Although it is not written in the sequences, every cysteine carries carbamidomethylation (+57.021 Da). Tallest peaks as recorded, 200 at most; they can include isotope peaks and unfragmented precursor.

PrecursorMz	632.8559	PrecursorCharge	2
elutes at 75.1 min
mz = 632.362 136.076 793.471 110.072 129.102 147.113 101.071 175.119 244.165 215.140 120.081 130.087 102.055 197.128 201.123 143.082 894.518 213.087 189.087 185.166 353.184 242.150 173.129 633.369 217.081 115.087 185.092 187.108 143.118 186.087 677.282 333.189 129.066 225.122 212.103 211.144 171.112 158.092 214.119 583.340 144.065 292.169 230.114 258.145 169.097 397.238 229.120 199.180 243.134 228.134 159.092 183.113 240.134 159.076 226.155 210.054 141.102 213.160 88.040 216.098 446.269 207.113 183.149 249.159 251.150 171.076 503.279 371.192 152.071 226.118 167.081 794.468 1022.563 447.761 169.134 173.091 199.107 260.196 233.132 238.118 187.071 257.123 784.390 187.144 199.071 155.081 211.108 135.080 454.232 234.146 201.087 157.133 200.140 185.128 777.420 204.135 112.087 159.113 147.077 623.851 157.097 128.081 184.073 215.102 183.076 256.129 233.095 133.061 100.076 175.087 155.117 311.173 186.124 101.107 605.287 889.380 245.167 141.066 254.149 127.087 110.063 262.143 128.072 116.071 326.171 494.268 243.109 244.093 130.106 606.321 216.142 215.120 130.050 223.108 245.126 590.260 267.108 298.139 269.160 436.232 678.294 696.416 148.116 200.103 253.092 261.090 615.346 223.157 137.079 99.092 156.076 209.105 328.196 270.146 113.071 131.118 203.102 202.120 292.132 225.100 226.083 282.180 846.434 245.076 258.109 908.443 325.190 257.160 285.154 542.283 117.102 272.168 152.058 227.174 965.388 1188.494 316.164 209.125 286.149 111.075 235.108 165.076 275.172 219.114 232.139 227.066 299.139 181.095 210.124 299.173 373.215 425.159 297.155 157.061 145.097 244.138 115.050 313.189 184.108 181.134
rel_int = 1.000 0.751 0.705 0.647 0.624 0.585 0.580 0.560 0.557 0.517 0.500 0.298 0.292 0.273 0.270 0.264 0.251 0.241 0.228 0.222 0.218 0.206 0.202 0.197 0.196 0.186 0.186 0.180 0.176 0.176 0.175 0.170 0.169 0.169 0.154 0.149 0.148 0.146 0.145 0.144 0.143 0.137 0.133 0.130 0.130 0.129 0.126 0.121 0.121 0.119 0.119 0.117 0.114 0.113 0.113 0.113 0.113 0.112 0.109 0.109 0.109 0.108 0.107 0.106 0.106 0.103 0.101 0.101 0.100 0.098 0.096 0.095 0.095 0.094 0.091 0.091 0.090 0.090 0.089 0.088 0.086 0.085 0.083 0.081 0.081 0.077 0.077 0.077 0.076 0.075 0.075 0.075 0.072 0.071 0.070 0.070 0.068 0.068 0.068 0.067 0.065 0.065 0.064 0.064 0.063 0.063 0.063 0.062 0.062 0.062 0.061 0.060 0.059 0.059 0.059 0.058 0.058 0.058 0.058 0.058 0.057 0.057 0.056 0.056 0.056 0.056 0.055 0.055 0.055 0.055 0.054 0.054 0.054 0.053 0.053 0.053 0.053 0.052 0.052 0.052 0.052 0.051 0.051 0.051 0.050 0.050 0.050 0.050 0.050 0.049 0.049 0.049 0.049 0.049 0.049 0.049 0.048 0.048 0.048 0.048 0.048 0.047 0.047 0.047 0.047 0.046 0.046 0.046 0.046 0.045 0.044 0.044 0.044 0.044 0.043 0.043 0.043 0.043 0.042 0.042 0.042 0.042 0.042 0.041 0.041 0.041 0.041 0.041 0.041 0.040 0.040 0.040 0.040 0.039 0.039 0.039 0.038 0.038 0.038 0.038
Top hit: ELQTPLHIASR 0.99
Monoisotopic mass: 1263.6935 Da
Intensity explained: 25%
Backbone bonds with an ion: 8 of 10
What each peak is:
imm(Q) 101.071
a1 102.055
imm(H) 110.072
imm(H) 13C 111.075
imm(R-NH3) 112.087
y1-NH3 158.092
y1 175.119
a2 215.140
a2 13C 216.142
b2-H2O 225.122
b2 243.134
y2-H2O 244.138
y2-NH3 245.126
y5++ 292.169
y3-NH3 316.164
y3 333.189
b3-H2O 353.184
b3 371.192
y7++ 397.238
y4 446.269
y8++ 447.761
b4-H2O 454.232
y9-NH3++ 503.279
y5 583.340
prec-H2O++ 623.851
y6 696.416
y7 793.471
y7 13C 794.468
y8 894.518
y9 1022.563

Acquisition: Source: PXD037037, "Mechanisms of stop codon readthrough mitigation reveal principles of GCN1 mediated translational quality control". Species in the dataset: Caenorhabditis elegans and Homo sapiens. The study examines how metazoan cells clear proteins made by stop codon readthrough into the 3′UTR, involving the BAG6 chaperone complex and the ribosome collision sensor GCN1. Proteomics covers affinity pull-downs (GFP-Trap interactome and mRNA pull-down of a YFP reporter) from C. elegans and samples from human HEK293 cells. The peptides come from proteins digested with trypsin. Instrument = Q Exactive HF; fragmentation = HCD.